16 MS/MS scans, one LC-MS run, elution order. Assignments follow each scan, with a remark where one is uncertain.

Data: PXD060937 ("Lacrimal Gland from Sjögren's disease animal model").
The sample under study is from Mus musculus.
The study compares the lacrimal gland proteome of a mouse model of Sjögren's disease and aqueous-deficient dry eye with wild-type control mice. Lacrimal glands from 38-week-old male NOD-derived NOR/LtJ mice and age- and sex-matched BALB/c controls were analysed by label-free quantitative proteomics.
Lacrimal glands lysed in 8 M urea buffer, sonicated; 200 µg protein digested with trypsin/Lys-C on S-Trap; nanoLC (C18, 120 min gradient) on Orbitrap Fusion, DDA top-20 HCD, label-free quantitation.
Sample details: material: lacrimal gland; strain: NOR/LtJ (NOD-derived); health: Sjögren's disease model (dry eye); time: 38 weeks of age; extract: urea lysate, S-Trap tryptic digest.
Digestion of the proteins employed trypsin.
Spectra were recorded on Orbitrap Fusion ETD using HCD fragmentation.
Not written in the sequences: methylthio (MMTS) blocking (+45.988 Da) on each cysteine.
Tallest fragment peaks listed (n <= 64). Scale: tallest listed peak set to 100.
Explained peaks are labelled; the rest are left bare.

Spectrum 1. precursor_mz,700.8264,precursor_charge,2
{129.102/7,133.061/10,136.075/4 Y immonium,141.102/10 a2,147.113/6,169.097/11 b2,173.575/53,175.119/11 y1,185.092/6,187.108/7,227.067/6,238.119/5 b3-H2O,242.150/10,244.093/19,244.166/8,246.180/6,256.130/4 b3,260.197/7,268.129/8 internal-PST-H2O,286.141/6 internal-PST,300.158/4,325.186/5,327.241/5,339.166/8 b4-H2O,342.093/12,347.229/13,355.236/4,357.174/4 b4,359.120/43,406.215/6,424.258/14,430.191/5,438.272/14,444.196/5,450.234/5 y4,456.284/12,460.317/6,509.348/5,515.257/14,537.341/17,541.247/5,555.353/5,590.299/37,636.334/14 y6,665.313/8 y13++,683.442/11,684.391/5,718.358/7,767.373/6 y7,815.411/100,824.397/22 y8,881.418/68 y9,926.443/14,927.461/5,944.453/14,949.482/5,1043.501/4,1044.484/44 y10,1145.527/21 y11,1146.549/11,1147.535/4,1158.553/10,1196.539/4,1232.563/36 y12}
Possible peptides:
#1 APSTYGGMSVTSSR 99%
Molecular formula: C57H93N17O22S; Calculated mass: 1399.6402 Da; Mass error: -1.4 ppm; Intensity explained: 34%; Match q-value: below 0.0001; Observed mass: 1399.638 Da

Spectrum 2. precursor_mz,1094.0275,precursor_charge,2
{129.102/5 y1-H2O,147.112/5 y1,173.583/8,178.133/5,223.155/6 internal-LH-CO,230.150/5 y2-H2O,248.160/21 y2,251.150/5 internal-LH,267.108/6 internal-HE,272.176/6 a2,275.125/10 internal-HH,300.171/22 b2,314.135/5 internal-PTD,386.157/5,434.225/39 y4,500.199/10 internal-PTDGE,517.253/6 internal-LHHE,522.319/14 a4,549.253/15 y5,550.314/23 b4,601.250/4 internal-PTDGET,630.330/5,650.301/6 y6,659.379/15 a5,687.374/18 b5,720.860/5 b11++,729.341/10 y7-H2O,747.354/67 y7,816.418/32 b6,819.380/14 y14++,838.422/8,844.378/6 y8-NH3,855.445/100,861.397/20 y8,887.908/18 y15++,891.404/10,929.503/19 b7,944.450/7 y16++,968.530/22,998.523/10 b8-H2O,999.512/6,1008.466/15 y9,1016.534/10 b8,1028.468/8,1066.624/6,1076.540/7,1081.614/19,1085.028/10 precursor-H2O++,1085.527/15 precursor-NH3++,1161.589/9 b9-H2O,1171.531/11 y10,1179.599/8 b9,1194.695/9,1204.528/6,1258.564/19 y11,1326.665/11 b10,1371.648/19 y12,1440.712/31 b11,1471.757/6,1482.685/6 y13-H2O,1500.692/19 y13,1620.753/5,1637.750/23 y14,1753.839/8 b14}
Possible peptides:
#1 LWLHHELSYFNPTDGETK 99%
Molecular formula: C101H143N25O30; Calculated mass: 2186.0433 Da; Mass error: -1.3 ppm; Intensity explained: 74%; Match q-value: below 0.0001; Observed mass: 2186.040 Da

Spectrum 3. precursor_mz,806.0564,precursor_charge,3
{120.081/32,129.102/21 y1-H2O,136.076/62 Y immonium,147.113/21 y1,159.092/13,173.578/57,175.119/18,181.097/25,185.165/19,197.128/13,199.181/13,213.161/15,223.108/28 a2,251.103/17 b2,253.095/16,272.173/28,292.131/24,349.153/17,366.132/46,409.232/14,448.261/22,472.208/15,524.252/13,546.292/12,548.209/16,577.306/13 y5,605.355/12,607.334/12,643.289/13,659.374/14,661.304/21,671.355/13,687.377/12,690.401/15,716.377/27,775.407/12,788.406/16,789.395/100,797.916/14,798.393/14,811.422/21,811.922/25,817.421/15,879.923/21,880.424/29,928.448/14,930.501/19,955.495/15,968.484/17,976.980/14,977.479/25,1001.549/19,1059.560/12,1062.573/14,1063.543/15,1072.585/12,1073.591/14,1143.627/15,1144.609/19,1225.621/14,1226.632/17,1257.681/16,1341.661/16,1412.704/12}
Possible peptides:
#1 SYALPVAPEPAGCTPELPGEMIK 60%
#2 YSTLGPICSQTRVTSGHTAHPR as its M+1 isotope 15%
The evidence is split between these peptides.
Observed mass: 2415.147 Da

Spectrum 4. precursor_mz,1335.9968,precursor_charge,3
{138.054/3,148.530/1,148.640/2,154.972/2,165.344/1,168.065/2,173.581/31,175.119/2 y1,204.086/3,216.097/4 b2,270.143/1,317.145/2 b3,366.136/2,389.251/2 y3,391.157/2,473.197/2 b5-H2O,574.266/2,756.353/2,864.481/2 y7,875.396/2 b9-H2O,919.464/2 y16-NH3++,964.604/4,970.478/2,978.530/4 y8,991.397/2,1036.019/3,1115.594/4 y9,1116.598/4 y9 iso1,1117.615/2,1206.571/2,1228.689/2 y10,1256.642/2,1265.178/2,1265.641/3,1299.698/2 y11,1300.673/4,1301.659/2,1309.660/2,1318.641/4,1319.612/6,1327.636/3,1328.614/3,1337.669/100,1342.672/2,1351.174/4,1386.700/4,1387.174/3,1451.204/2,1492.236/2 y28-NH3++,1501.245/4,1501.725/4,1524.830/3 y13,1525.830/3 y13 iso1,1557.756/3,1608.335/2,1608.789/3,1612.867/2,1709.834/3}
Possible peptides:
#1 TNTSSVTTTITQATATANTANTENSPQALHNSQFLLTR 90%
Molecular formula: C166H273N51O64; Calculated mass: 4004.9675 Da; Mass error: +0.3 ppm; Intensity explained: 15%; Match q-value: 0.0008; Observed mass: 4004.969 Da

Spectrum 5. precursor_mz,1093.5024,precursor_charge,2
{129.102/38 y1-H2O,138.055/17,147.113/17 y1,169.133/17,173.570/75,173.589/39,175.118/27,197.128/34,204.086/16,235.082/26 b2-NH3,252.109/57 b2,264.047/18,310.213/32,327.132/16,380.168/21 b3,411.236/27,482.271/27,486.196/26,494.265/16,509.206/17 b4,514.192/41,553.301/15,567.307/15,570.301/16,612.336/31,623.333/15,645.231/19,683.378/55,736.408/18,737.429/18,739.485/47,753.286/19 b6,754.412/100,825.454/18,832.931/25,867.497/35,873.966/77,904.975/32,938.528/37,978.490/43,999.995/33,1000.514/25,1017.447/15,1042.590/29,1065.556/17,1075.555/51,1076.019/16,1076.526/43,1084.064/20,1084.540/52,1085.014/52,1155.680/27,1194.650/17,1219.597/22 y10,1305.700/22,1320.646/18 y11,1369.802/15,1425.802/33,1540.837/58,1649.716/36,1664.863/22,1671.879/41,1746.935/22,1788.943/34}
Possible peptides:
#1 NHQEEDLTEFLCANHVLK 90%
Molecular formula: C93H144N26O31S2; Calculated mass: 2184.9932 Da; Mass error: -1.4 ppm; Intensity explained: 12%; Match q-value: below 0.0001; Observed mass: 2184.990 Da

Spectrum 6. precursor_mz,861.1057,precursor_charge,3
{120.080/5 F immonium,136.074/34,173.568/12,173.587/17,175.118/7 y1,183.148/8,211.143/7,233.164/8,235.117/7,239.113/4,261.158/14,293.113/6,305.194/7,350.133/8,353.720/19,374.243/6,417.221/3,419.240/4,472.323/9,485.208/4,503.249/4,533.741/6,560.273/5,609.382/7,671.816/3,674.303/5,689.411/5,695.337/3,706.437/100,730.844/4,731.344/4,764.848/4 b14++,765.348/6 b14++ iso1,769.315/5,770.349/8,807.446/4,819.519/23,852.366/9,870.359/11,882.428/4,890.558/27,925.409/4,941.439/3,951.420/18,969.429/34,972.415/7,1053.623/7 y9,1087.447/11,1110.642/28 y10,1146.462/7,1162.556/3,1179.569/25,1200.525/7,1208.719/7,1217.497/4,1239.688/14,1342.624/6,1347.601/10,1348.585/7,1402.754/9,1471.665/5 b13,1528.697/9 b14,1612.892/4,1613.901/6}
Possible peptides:
#1 TLM[+15.9949]TFCPRTLSTGGSDLHSILIR 60%
Observed mass: 2580.295 Da

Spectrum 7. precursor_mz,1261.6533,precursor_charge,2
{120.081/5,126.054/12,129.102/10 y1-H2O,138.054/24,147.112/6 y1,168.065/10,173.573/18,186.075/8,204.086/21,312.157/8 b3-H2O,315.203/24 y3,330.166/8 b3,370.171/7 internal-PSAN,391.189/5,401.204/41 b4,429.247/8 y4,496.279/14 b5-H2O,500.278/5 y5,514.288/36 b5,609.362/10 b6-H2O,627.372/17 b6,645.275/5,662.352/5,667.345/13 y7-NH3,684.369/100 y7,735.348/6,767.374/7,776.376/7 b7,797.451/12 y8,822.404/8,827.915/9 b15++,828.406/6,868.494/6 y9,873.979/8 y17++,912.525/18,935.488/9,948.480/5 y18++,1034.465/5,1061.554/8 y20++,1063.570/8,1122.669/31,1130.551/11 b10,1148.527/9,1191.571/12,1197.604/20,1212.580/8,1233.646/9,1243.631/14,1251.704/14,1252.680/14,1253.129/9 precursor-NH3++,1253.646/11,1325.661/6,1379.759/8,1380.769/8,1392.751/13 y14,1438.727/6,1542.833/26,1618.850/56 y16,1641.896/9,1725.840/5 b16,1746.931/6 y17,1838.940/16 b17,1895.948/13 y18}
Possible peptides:
#1 DTIALLCKPEPELNAAIPSANPAK 99%
Molecular formula: C110H184N28O35S2; Calculated mass: 2521.2920 Da; Mass error: +0.0 ppm; Intensity explained: 56%; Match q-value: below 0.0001; Observed mass: 2521.292 Da
Probably co-isolated: LAQQYYLVYQEPIPTAQLVQR, 2+, precursor 1261.18. Ions: 767.37 (b6), 912.53 (y8), 1122.67 (y10), 1251.70 (y11), 1379.76 (y12), 1542.83 (y13), 1641.90 (y14)

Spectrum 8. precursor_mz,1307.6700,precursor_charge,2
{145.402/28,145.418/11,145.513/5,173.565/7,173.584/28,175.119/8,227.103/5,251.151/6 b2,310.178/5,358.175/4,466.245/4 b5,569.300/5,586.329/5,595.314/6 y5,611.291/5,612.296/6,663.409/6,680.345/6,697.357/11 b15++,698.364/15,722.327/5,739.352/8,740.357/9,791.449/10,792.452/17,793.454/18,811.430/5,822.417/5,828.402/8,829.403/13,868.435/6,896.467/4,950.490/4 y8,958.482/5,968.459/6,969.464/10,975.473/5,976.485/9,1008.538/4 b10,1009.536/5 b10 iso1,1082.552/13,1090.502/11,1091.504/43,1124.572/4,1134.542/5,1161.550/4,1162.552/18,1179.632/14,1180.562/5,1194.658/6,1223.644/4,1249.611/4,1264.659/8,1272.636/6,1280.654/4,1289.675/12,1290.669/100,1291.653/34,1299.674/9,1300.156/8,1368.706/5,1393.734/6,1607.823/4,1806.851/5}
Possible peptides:
#1 LHGGTPANFLDVGGGATVQQVTEAFK 60%
Observed mass: 2613.325 Da

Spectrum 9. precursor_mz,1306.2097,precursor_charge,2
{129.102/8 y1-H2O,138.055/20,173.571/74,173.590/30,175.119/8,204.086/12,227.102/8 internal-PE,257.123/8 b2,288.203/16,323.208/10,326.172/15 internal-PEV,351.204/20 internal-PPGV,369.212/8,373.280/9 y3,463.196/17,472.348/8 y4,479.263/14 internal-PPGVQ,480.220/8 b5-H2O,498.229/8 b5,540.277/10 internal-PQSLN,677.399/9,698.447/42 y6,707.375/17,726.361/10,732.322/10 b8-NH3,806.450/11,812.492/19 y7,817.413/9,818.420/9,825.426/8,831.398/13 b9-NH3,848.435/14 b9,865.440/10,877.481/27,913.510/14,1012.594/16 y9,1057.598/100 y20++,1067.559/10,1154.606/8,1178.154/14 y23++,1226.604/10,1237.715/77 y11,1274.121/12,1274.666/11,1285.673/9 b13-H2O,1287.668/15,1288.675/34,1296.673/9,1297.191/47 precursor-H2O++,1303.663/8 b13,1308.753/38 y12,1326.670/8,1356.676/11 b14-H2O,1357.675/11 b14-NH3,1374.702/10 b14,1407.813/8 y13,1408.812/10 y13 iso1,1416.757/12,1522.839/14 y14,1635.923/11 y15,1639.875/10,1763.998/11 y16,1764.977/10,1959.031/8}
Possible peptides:
#1 QQGPSPPGVQLDVAPQSLNPEVLLK 99%
Molecular formula: C116H191N31O37; Calculated mass: 2610.4017 Da; Mass error: +1.2 ppm; Intensity explained: 56%; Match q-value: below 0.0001; Observed mass: 2610.405 Da

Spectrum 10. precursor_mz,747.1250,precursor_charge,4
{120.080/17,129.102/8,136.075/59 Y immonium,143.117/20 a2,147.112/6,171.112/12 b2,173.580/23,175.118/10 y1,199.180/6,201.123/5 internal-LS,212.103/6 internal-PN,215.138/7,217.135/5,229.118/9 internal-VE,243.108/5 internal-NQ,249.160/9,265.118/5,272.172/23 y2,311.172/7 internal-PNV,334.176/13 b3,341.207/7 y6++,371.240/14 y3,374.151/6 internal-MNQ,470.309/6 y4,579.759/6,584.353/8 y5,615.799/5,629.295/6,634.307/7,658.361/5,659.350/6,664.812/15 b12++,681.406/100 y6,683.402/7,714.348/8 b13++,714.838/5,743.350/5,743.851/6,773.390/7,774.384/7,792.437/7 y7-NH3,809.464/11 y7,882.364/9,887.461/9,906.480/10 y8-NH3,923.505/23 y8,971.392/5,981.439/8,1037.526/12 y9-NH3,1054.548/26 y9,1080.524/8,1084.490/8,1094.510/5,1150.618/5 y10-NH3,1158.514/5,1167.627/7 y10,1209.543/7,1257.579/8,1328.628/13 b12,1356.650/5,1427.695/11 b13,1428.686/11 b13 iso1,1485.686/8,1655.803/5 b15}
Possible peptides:
#1 AVYLGELSHDQDVVEYIMNQPNVVPR 99%
Molecular formula: C132H205N35O42S; Calculated mass: 2984.4702 Da; Mass error: +0.2 ppm; Intensity explained: 66%; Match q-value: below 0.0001; Observed mass: 2984.471 Da

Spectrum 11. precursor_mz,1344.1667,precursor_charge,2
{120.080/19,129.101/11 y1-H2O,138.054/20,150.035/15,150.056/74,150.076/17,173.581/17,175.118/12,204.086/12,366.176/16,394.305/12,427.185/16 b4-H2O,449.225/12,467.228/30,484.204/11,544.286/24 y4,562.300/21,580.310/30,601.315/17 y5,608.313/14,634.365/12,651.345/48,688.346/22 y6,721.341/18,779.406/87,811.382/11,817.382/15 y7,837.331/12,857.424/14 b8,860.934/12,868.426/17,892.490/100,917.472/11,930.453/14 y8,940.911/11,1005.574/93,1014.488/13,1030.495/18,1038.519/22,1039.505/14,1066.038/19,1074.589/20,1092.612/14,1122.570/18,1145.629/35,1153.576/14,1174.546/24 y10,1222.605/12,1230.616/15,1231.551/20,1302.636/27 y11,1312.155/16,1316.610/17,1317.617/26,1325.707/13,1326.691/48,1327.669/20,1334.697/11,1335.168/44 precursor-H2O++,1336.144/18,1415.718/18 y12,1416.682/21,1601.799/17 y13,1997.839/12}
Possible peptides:
#1 EDLSLGLETQWLKDELESGPNWK 45%
#2 EDISLGLETQWLKDELESGPNWK 45%
The sequence fits with Ile and with Leu.
Observed mass: 2686.319 Da

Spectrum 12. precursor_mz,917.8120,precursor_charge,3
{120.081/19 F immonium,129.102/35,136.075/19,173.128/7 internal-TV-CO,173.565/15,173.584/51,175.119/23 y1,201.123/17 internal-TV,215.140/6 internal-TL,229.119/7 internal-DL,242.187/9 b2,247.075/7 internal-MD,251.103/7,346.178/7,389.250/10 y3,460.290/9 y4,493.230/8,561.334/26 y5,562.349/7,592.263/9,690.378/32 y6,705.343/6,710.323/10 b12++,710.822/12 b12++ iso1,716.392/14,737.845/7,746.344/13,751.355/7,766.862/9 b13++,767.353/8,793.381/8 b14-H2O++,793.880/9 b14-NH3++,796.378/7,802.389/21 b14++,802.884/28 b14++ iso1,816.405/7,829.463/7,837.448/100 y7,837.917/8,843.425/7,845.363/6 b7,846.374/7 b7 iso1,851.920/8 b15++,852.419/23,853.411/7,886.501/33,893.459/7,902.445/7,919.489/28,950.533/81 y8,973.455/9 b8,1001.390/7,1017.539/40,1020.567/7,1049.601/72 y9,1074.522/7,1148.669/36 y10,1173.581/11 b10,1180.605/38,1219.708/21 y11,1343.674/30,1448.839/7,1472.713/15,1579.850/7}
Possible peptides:
#1 IKEDEDDKTVMDLAVVLFETATLR 99%
Molecular formula: C120H199N29O42S; Calculated mass: 2750.4048 Da; Mass error: +3.4 ppm; Intensity explained: 55%; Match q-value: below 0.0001; Observed mass: 2750.414 Da

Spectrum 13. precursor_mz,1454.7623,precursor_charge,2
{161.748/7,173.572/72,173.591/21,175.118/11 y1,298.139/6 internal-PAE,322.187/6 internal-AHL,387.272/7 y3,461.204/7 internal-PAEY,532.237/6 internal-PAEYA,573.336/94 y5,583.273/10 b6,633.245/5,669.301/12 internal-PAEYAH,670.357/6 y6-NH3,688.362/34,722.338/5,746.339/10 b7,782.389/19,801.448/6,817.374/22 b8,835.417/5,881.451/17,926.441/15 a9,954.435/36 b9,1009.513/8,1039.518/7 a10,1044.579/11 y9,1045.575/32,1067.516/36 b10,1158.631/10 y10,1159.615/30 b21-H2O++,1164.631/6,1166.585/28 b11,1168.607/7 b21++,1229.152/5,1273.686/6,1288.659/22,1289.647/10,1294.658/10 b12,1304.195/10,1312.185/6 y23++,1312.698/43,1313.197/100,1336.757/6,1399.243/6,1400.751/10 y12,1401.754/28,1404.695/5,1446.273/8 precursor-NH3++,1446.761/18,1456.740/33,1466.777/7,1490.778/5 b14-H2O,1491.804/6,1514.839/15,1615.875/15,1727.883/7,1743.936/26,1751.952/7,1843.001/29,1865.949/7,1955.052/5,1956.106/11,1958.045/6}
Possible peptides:
#1 LGDPAEYAHLVQTIIENPFLNGEVIR 99%
Molecular formula: C132H206N34O40; Calculated mass: 2907.5131 Da; Mass error: -1.0 ppm; Intensity explained: 38%; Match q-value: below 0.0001; Observed mass: 2907.510 Da

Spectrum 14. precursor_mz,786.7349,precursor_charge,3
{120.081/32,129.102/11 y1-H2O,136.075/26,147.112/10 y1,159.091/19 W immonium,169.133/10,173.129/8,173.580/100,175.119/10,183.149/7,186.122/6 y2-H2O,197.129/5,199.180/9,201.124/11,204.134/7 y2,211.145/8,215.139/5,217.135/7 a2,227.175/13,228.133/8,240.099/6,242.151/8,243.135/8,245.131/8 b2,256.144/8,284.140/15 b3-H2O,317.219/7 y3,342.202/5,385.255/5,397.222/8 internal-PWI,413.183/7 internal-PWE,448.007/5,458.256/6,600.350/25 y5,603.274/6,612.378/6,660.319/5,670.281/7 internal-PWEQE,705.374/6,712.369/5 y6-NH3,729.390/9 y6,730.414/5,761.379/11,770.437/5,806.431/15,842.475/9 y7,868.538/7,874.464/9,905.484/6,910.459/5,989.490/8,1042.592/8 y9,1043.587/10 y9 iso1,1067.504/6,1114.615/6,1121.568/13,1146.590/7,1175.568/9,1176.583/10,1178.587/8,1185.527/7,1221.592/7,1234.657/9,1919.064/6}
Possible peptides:
#1 LMGMTPWEQELSLLEPWIGK 90%
Molecular formula: C109H168N24O30S2; Calculated mass: 2357.1800 Da; Mass error: +1.2 ppm; Intensity explained: 27%; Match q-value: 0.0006; Observed mass: 2357.183 Da

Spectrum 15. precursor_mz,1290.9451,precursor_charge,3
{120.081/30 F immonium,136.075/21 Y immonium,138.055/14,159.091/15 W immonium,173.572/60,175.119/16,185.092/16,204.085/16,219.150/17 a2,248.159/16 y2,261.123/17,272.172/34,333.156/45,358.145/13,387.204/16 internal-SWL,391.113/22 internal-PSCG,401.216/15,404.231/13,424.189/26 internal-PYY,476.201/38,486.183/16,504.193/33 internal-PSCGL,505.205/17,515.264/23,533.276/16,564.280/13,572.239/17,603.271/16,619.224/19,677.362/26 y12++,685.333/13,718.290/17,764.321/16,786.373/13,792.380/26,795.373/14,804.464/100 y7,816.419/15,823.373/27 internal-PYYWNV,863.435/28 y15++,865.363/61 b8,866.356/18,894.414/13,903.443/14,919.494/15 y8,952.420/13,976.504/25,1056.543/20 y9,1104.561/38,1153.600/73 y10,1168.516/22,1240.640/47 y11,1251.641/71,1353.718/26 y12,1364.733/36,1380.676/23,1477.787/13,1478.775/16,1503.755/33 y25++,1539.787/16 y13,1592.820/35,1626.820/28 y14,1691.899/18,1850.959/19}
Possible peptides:
#1 VFDPSCGLPYYWNVETDLVSWLSPHDPNFVVTK 90%
Molecular formula: C181H256N40O51S2; Calculated mass: 3869.8110 Da; Mass error: +0.6 ppm; Intensity explained: 43%; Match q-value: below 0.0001; Observed mass: 3869.813 Da

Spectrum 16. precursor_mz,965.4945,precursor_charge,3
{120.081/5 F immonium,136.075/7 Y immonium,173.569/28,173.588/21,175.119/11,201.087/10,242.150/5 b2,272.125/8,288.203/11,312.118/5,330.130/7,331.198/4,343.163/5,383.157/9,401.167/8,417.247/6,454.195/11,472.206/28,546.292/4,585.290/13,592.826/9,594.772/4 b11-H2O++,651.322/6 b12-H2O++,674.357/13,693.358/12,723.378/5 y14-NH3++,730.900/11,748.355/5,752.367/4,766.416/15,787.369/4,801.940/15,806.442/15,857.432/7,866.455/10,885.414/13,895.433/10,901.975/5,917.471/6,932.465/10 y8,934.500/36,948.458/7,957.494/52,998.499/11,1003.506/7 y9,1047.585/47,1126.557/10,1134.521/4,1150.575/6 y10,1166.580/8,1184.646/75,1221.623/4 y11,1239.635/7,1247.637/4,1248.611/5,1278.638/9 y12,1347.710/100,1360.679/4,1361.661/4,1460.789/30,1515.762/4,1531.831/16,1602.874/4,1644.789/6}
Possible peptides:
#1 QIYYAGHSQGTLIALGAFATNQELAEK 60%
Observed mass: 2893.462 Da